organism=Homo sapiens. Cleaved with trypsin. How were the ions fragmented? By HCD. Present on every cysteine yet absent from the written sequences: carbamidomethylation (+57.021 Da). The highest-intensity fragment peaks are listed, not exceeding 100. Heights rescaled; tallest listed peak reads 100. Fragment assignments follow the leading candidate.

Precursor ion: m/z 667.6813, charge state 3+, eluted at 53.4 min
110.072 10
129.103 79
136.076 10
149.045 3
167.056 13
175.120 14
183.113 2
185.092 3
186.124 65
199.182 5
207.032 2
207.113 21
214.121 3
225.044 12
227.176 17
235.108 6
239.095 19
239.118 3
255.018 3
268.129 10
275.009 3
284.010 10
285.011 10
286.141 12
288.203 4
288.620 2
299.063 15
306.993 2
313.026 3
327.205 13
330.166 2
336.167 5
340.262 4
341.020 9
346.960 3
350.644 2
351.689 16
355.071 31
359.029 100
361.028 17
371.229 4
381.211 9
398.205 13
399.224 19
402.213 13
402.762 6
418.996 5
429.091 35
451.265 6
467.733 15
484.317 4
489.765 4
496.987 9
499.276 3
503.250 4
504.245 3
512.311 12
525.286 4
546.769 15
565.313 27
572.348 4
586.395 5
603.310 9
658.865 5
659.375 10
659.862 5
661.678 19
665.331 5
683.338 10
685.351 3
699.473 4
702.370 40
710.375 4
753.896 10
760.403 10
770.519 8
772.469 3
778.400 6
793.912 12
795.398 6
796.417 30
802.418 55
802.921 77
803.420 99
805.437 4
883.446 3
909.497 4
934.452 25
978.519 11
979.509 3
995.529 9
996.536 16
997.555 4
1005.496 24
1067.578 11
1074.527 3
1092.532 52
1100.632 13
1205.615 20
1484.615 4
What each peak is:
y1 +R: 175.120
y2 +L: 288.203
y3 +Y: 451.265
y4 +N: 565.313
y5 +H: 702.370
y5^2: 351.689
y6 +T: 803.420
y6^2: 402.213
y7 +M: 934.452
y7^2: 467.733
y8 +A: 1005.496
y8^2: 503.250
y9 +S: 1092.532
y9^2: 546.769
y10 +I: 1205.615
y10^2: 603.310
y12^2 +TI: 710.375
y13^2 +S: 753.896
y14^2 +P: 802.418
b4: 398.205
b7 +PST: 683.338
b8 +I: 796.417
b9 +I: 909.497
b10 +S: 996.536
b11 +A: 1067.578
y5-NH3: 685.351
y9-H2O: 1074.527
y14-NH3^2: 793.912
b7-H2O: 665.331
b10-H2O: 978.519
b10-NH3: 979.509
b10-H2O^2: 489.765
b11-H2O^2: 525.286
a2: 185.092
p-H2O^3: 661.678
int(GK): 186.124
int(II-CO): 199.182
int(II): 227.176
int(PST-H2O): 268.129
int(PST): 286.141
int(PSTI): 399.224
int(PSTII): 512.311
imm H: 110.072
imm Y: 136.076
y14^2 isotope: 802.921
Match: [-17.0265]-QTGKPSTIISAMTHNYLR
Confidence: 0.99
Mods: cyclisation to pyroglutamate on the N-terminus; Monoisotopic mass: 2000.0149 Da; Share of listed intensity explained: 59%; Protein: Inactive polypeptide N-acetylgalactosaminyltransferase-like protein 5 (GALNTL5, Q7Z4T8); Location: 365-382; Species: Homo sapiens; Stretches of unproven order: Q1-K4